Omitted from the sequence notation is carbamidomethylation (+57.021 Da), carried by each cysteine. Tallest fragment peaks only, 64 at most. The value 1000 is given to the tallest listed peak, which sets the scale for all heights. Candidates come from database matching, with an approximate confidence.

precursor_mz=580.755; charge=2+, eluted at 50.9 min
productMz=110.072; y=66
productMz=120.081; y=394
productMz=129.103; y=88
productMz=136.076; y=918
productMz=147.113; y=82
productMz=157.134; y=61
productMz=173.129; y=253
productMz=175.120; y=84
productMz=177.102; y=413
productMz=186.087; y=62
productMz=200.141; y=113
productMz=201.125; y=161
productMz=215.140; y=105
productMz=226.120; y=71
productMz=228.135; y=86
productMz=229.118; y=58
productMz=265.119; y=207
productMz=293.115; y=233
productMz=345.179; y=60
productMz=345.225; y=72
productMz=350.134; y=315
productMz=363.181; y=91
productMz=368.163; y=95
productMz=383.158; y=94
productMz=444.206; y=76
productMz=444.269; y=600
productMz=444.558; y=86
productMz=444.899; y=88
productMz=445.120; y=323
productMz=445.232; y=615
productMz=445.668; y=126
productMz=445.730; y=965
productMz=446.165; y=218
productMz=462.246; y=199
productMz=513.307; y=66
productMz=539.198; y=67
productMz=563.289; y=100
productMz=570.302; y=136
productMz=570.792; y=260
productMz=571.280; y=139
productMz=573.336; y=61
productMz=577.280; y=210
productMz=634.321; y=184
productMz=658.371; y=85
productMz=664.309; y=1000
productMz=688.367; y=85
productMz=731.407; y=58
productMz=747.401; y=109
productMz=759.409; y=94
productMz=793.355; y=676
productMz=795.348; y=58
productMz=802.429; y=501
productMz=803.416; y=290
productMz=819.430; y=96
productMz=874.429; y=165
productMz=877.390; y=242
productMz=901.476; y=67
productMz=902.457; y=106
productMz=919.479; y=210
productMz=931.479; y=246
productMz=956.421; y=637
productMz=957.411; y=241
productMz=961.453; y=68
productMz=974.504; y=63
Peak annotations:
* 175.120 = y1 +R
* 363.181 = y3 +MG
* 577.280 = y5 +DV
* 664.309 = y6 +S
* 793.355 = y7 +E
* 956.421 = y8 +Y
* 368.163 = b3 +GFY
* 177.102 = a2
* 120.081 = imm. F
* 136.076 = imm. Y
Best candidate: GFYESDVMGR
Reliability: firm
PTMs: none
Explained intensity: 33%
Bond coverage: 6 of 9
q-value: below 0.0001
From protein: Alpha-2-macroglobulin (A2M, P01023)
Neutral mass: 1159.495 Da
Cleavage: one end was not made by the enzyme

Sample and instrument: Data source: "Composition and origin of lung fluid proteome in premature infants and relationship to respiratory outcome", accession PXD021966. The biological material was derived from Homo sapiens. Conditions of this sample: material: tracheal aspirate; clinical group: intubated premature infant with lung injury. Digested with trypsin. Measured on Q Exactive (HCD).